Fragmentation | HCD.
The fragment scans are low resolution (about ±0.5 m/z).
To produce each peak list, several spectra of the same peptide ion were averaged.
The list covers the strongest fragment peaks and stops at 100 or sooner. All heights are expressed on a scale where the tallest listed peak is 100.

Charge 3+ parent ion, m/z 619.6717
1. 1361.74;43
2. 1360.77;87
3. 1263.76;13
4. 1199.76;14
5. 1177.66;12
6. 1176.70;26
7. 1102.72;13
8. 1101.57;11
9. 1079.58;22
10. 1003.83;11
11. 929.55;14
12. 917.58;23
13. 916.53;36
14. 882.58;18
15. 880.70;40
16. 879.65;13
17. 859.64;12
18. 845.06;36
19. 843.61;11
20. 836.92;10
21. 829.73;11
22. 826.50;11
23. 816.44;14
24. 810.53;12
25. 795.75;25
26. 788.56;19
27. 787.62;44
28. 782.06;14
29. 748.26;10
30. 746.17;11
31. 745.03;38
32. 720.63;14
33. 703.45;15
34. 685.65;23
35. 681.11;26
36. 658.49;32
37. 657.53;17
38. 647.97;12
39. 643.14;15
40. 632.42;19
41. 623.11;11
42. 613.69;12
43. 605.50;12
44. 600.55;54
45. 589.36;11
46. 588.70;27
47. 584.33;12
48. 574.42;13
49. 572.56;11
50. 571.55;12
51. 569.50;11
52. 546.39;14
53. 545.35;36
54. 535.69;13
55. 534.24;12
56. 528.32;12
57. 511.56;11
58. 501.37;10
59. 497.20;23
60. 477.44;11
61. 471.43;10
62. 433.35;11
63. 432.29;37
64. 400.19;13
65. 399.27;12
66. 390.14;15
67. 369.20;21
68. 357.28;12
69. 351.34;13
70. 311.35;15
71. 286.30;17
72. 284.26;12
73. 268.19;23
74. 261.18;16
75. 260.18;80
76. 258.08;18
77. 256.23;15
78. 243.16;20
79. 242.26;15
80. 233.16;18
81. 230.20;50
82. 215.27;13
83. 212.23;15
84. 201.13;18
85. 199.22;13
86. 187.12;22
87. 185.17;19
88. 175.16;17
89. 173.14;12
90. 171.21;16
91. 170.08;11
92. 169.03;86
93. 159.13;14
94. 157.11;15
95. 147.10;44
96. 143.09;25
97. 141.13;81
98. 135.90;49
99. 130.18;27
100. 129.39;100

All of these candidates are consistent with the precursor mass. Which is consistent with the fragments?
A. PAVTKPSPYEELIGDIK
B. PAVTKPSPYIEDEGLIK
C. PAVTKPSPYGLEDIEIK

Option A. Matched fragment ions of the b and y series: 28 for A, 23 for B and 23 for C.

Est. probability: 99%
Matched peaks: y12 at 1360.77, b2 at 169.03, a2 at 141.13, y2 at 260.18, b11^2 at 600.55, y1 at 147.10, y7 at 787.62, y12 isotope at 1361.74, y16^2 at 880.70, y13^2 at 745.03, y4 at 432.29, y15^2 at 845.06, y5 at 545.35, y8 at 916.53, y6 at 658.49, y12^2 at 681.11, y10 at 1176.70, y14^2 at 795.75, b3 at 268.19, y8 isotope at 917.58, b5 or y13^3 at 497.20, y9 at 1079.58, b4 at 369.20, y2-17 at 243.16, y7 isotope at 788.56, y11^2 at 632.42, y2-18 at 242.26, y5 isotope at 546.39, y11 at 1263.76, y5-17 at 528.32, y3-18 at 357.28, y10 isotope at 1177.66, b12-18^2 at 647.97, y4 isotope at 433.35, b9^2 at 471.43